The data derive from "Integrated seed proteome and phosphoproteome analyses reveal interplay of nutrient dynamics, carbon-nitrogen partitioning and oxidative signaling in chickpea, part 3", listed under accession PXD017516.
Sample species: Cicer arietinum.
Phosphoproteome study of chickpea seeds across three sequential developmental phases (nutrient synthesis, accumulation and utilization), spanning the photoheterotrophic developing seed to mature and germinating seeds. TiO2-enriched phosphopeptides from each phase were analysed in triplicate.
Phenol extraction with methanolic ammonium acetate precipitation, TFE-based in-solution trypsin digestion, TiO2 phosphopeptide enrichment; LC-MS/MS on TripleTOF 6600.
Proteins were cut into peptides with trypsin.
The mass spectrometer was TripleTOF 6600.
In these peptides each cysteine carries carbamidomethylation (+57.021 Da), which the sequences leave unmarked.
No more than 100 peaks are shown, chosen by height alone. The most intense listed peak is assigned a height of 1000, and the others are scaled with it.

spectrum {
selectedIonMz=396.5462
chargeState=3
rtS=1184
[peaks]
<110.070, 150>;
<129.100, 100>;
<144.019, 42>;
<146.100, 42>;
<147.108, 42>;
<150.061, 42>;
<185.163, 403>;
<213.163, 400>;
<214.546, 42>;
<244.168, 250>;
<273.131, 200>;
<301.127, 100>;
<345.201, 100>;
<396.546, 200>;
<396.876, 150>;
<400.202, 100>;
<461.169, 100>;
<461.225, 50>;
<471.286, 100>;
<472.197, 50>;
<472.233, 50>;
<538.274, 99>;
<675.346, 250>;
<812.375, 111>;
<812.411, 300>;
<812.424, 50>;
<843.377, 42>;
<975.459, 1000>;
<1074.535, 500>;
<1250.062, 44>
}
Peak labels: 110.070 immonium H | 185.163 a2 | 213.163 b2 | 244.168 y2 | 301.127 int(YH) | 396.546 prec 3+ | 675.346 y6 | 812.411 y7 | 975.459 y8 | 1074.535 y9
Ranked matches:
1. LVYHCGLTPK: very strong, 99%
Molecular formula: C54H86N14O14S; Monoisotopic mass: 1186.6169 Da; Backbone bonds with an ion: 5 of 9; From protein: CCR4-NOT transcription complex subunit 11 (LOC101498404, A0A1S2Y3K8); Protein positions: 294-303; Taxon: Cicer arietinum